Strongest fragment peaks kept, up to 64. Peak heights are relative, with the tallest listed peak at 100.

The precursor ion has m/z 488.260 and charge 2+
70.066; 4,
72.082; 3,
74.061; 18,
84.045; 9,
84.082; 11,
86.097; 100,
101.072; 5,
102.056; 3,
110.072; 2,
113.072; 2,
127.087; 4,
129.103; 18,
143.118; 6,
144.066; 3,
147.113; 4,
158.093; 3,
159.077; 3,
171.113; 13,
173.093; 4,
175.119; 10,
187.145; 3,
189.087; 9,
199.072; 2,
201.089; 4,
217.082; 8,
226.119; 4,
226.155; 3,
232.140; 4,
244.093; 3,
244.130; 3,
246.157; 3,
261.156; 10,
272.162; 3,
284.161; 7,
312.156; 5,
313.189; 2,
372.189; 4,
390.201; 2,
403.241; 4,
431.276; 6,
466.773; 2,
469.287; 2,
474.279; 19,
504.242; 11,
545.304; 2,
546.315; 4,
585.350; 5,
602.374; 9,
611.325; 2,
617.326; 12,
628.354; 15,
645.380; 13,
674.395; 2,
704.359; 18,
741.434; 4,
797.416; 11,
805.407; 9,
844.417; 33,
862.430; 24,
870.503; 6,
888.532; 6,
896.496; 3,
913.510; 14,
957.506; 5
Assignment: LGTSLNENK
Assignment confidence: 0.99
Theoretical neutral mass: 974.5033 Da; Matched intensity: 60%; Observed mass: 974.505 Da
Explained peaks:
74.061 → imm T
84.045 → imm E-H2O
84.082 → imm K-NH3
86.097 → imm L/I
102.056 → imm E
129.103 → y1-H2O
143.118 → a2
147.113 → y1
159.077 → GT internal
171.113 → b2
189.087 → TS internal
244.093 → NE internal
244.130 → y2-NH3
261.156 → y2
272.162 → b3
372.189 → y3-H2O
390.201 → y3
504.242 → y4
617.326 → y5
704.359 → y6
805.407 → y7
844.417 → y8-H2O
862.430 → y8

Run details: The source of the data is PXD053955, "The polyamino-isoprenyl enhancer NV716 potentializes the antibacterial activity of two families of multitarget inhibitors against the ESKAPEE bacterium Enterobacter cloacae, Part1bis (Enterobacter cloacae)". Species: Enterobacter cloacae. Sample details: strain: ATCC 23355; material: cell lysate; extract: streptavidin enrichment of click-labelled proteins. The protease used was trypsin. The measurements were made on Q Exactive Plus. Multiply charged fragments may be listed at their singly charged m/z, since the data were charge-deconvoluted.